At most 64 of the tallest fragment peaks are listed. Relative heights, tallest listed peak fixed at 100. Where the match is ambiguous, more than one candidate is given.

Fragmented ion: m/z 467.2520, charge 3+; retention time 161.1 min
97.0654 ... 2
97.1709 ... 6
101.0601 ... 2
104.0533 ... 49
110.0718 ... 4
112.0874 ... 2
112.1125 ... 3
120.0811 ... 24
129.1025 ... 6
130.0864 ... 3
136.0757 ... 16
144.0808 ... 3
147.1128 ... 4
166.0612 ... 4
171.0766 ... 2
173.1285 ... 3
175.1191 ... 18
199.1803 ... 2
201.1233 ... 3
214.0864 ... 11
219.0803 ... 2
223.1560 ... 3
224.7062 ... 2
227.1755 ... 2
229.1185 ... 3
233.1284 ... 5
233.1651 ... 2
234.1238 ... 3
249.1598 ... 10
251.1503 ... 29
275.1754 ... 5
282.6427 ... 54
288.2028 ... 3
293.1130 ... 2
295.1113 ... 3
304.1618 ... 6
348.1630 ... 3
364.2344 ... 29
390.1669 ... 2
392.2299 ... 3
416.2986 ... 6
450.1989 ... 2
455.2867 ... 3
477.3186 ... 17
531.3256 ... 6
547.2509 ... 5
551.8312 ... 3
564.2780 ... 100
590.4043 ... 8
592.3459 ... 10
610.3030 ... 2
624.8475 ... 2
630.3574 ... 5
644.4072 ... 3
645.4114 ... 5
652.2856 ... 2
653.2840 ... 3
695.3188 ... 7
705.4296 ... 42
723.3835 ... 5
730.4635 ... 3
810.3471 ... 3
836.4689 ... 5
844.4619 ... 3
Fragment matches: 175.1191 = y1 +R | 304.1618 = y2 +E | 564.2780 = y4 +PY | 282.6427 = y4++ | 695.3188 = y5 +M | 348.1630 = y5++ | 810.3471 = y6 +D | 251.1503 = b2 +LH | 364.2344 = b3 +L | 477.3186 = b4 +L | 590.4043 = b5 +L | 705.4296 = b6 +D | 836.4689 = b7 +M | 450.1989 = y3-NH3 | 547.2509 = y4-NH3 | 223.1560 = a2 | 199.1803 = internal LL-CO | 201.1233 = internal LD-CO | 227.1755 = internal LL | 229.1185 = internal LD | 293.1130 = internal YE | 390.1669 = internal PYE | 455.2867 = internal LLLD | 104.0533 = imm(M) | 110.0718 = imm(H) | 112.0874 = imm(R-NH3) | 136.0757 = imm(Y)
Match: LHLLLDMPYER
Probability: 0.99
Competing matches: -
Chemical formula: C64H102N16O17S | Share of listed intensity explained: 71% | Bonds covered: 8 of 10 | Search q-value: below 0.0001 | From protein: Phagocyte signaling-impaired protein (psidin, Q9VDQ7) | Location: 743-753 | Taxon: Drosophila melanogaster | Observed mass: 1398.734 Da | Residues whose order the peaks leave open: L1-H2, P8-Y9

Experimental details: Organism: Drosophila melanogaster. Conditions of this sample: strain: S2R+; material: cells; genotype: control knockdown (lacZ dsRNA). The enzyme used for digestion was trypsin. For these measurements the instrument was Q Exactive Plus and fragmentation was done by HCD.